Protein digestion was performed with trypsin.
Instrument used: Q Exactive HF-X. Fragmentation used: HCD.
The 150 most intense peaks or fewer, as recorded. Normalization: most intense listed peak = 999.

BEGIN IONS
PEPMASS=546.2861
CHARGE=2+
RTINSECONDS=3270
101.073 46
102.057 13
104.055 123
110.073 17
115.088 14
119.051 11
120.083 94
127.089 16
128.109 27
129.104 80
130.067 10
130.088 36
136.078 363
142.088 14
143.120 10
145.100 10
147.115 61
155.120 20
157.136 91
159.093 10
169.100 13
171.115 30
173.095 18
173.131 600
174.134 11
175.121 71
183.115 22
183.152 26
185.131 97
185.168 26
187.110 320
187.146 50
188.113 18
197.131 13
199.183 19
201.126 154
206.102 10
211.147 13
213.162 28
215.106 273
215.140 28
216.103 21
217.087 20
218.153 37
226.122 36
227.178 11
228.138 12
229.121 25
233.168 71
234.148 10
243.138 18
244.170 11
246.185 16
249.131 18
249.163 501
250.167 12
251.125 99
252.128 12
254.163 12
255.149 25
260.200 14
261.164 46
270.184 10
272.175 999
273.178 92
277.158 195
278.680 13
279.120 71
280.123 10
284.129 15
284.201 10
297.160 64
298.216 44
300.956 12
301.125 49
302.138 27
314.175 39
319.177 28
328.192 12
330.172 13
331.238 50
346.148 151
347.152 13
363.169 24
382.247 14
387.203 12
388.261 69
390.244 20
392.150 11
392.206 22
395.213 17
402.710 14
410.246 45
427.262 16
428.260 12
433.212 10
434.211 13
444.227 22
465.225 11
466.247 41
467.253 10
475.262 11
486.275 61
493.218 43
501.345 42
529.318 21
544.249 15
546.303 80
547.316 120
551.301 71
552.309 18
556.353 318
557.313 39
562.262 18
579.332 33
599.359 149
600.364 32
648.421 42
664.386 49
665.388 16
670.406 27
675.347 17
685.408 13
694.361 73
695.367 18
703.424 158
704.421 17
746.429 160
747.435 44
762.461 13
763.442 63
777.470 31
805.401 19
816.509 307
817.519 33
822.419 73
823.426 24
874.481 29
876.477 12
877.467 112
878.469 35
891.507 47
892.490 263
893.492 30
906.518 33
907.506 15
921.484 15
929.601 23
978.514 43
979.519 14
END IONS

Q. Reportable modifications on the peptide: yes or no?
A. Negative.

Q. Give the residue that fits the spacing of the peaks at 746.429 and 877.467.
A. The gap comes to 131.038. The residue that fits is methionine (M), residue mass 131.040.

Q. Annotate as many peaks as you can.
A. 104.055 (immonium M) | 120.083 (immonium F) | 175.121 (y1) | 187.110 (a2) | 188.113 (a2+i) | 215.106 (b2) | 254.163 (y2-H2O) | 255.149 (y2-NH3) | 272.175 (y2) | 273.178 (y2+i) | 328.192 (internal IVD) | 346.148 (b3) | 347.152 (b3+i) | 387.203 (y3) | 392.206 (internal MFI) | 465.225 (a4) | 475.262 (internal FIVD) | 486.275 (y4) | 493.218 (b4) | 599.359 (y5) | 600.364 (y5+i) | 746.429 (y6) | 747.435 (y6+i) | 877.467 (y7) | 878.469 (y7+i)

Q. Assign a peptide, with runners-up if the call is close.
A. DVMFIVDPR (firm)

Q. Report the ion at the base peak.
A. m/z 272.175 corresponds to y2, i.e. the last 2 residues (PR), charge 1+.